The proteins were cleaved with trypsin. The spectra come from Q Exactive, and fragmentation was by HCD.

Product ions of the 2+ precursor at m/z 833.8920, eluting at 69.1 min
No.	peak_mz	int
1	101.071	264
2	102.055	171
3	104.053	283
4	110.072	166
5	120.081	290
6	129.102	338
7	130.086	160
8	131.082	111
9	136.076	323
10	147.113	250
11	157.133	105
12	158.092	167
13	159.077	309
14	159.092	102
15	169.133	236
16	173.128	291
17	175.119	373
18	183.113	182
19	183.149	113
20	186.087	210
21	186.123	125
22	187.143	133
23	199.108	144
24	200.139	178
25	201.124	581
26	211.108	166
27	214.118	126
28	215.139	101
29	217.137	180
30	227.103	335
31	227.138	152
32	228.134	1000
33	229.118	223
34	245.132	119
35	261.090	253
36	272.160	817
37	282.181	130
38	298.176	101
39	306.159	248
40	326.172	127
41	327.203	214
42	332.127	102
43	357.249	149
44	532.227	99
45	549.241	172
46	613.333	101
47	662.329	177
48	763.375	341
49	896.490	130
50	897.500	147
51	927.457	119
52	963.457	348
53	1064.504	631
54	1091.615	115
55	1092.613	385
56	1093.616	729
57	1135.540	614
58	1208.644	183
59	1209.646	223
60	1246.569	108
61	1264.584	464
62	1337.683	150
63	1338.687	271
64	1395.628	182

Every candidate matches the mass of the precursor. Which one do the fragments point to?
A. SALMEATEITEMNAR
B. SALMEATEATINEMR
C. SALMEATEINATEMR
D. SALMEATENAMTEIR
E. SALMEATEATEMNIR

Candidate B.

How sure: 99%
Ions assigned:
175.119 → y1
306.159 → y2
549.241 → y4
662.329 → y5
763.375 → y6
963.457 → y8
1064.504 → y9
1135.540 → y10
1264.584 → y11
1395.628 → y12
159.077 → b2
272.160 → b3
158.092 → y1-17
1246.569 → y11-18
131.082 → a2
332.127 → MEA internal
102.055 → Imm-E
104.053 → Imm-M